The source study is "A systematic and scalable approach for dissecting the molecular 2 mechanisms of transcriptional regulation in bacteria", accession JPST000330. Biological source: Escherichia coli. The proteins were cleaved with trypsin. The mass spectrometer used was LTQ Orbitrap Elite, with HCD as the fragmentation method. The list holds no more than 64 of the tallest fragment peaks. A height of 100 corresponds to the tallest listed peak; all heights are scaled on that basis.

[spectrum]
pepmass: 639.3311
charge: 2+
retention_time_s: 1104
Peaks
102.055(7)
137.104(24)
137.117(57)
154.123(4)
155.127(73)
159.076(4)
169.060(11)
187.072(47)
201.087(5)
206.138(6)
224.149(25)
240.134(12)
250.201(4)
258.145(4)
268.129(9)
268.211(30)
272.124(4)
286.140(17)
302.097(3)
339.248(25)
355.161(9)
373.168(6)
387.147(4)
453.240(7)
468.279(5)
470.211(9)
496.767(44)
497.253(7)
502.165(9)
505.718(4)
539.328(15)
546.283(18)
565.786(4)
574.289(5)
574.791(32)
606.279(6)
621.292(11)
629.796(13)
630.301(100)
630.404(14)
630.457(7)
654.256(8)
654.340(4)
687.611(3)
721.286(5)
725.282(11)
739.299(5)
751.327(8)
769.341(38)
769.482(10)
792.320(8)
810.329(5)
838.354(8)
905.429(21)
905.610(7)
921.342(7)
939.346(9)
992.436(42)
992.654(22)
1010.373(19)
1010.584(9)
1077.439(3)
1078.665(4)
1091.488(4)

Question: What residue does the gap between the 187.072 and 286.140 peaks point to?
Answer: Measured gap 99.068 versus residue mass 99.068: a match to valine (V).

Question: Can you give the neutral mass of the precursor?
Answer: 1276.648 Da, calculated as (m/z − 1.00728) × 2.

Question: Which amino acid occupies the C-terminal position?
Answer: Lysine (K)

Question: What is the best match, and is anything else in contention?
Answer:
- EGVSK(+8.01)DDAEALK(+8.01): 99%

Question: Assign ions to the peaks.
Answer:
m/z 102.055: a(1)
m/z 137.117: y(1)-H2O
m/z 155.127: y(1)
m/z 159.076: a(2)
m/z 169.060: b(2)-H2O
m/z 187.072: b(2)
m/z 201.087: int(AE)
m/z 206.138: int(SK(+8.01)-H2O)
m/z 224.149: int(SK(+8.01))
m/z 250.201: y(2)-H2O
m/z 258.145: a(3)
m/z 268.129: b(3)-H2O
m/z 268.211: y(2)
m/z 272.124: int(AEA)
m/z 286.140: b(3)
m/z 302.097: int(DDA)
m/z 339.248: y(3)
m/z 355.161: b(4)-H2O
m/z 373.168: b(4)
m/z 387.147: int(DAEA)
m/z 470.211: b(9)++
m/z 496.767: y(9)++
m/z 539.328: y(5)
m/z 992.436: b(10)-H2O